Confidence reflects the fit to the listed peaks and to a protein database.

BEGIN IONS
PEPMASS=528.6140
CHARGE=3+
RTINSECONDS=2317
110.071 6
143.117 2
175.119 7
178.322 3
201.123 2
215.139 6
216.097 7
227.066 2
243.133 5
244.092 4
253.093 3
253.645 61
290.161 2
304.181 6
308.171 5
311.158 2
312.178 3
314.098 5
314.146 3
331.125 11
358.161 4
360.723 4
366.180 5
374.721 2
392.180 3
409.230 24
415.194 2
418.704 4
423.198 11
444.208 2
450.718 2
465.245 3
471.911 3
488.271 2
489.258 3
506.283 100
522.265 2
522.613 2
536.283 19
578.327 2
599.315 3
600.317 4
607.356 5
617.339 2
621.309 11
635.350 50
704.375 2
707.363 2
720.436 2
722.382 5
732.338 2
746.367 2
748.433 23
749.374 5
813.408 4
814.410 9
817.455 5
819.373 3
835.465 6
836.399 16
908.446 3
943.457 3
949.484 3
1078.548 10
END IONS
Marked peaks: immonium H (110.07), a2 (143.12), y1 (175.12), int(IS) (201.12), int(SQ) (216.10), int(QD) (244.09), int(HD) (253.09), y4(2+) (253.65), b3-H2O (290.16), b3 (308.17), y5(2+) (311.16), y2 (312.18), int(SQD) (331.13), y6-H2O(2+) (366.18), b7(2+) (374.72), y3 (409.23), y7(2+) (418.70), b4 (423.20), int(ISQD) (444.21), int(HDIV) (465.25), y12(3+) (471.91), y4-H2O (488.27), y4-NH3 (489.26), y4 (506.28), precursor-H2O(3+) (522.61), b5 (536.28), a6 (607.36), b6-H2O (617.34), y5 (621.31), b6 (635.35), y12(2+) (707.36), a7 (720.44), y6-NH3 (732.34), b7 (748.43), y6 (749.37), b8-H2O (817.46), y7-NH3 (819.37), b8 (835.47), y7 (836.40), y8 (949.48), b10 (1078.55)
Candidate: GLHDIVISQDPPHR (confidence 0.99)
Modified residues: none; Calculated monoisotopic mass: 1582.8216 Da; Intensity explained: 84%; Cleavages seen: 12 of 13; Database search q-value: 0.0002; Stretches of unproven order: G1-L2

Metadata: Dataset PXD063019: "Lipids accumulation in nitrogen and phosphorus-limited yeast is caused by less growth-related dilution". The study covers Yarrowia lipolytica and Rhodotorula toruloides. Experimental condition: strain: IFO0880; material: cells; method: label-free data-dependent acquisition, Orbitrap Fusion Lumos. Digested with trypsin. MS2 fragmentation method: HCD.